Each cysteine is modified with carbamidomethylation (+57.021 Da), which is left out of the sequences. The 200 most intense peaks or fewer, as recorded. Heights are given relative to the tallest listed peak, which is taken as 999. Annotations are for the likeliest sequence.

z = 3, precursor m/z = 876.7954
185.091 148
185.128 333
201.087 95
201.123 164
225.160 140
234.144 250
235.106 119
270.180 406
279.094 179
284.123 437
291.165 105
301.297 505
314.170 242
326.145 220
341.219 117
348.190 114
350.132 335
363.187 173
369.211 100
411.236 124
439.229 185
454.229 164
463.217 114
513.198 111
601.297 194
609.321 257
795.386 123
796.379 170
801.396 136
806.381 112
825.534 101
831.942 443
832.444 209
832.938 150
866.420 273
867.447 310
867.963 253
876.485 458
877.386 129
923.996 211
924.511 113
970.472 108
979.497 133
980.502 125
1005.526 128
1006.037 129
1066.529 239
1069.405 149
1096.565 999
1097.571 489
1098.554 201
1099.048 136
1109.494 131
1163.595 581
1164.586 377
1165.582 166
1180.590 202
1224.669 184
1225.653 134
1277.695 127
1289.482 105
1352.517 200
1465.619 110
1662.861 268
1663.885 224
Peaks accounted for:
* 234.14 = y2+
* 291.17 = y3+
* 454.23 = y4+
* 601.30 = y5+
* 1096.57 = y10+
* 1224.67 = y11+
* 1662.86 = y15+
* 831.94 = y15++
* 867.45 = y16++
* 924.00 = y17++
* 1005.53 = y18++
* 1098.55 = y20++
* 270.18 = b3+
* 326.15 = int. PNN
* 348.19 = int. AYL
* 350.13 = int. YDA
* 439.23 = int. PNNL
* 463.22 = int. DAYL
* 513.20 = int. YDAY
* 832.44 = y15++ iso1
* 1097.57 = y10+ iso1
* 1099.05 = y20++ iso1
Best candidate: GLVYDAYLAPNNLKPVVAEFYGSK
ID confidence: high
PTMs: none
Elemental formula: C124H186N28O35
Precursor mass error: +0.3 ppm
Explained intensity: 41%
Backbone bonds with an ion: 12 of 23
Protein: Serotransferrin (TF, P02787)
Protein positions: 84-107
Protein's organism: Homo sapiens
Specificity: one end was not made by the enzyme

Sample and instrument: The specimen is from Homo sapiens. Pooled plasma or CSF digested with lab-specific protocols (in-gel, in-solution, SP3, PreOmics kits; trypsin or LysC-trypsin), iRT peptides spiked; nano/micro-flow LC on Orbitrap (Exploris, Q Exactive HF/HF-X) or timsTOF, DDA and DIA, ten replicates per setup. The digest was prepared with trypsin. Dissociation method: HCD.